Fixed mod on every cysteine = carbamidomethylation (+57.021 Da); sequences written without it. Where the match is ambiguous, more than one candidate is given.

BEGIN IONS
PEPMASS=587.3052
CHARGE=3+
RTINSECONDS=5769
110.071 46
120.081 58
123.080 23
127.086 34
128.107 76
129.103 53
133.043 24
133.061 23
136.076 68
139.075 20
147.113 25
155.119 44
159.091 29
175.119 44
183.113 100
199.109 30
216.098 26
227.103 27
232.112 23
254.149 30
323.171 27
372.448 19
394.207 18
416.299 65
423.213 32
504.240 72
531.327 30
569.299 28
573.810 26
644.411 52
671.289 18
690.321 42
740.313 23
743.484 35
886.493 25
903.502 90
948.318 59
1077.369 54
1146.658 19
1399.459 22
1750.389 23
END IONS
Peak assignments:
- y1-H2O, 129.103
- imm(C(cam)), 133.043
- y1, 147.113
- a2, 155.119
- b2, 183.113
- internal GAS, 216.098
- b3, 254.149
- b4-H2O, 323.171
- b5-H2O, 394.207
- y3, 416.299
- y4, 531.327
- y10^2, 573.810
- y5, 644.411
- b8, 671.289
- b9-H2O, 740.313
- y6, 743.484
- y7-NH3, 886.493
- y7, 903.502
Assignment: [Delta:H(2)C(2)]-VGASASDGSVCVLDLRK
Certainty: strong
Mods: an acetaldehyde adduct on the N-terminus
Theoretical neutral mass: 1758.8934 Da
Error: +0.2 ppm
Explained intensity: 45%
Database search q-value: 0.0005

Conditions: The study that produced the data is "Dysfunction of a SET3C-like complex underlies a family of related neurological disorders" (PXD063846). The origin of the sample is Mus musculus. Conditions of this sample: strain: Flp-In T-REx 293; material: cells; genotype: TBLR1 knockout; treatment: bait: wild-type TBLR1-mCherry. Digestion enzyme: trypsin. Ion dissociation was performed by HCD.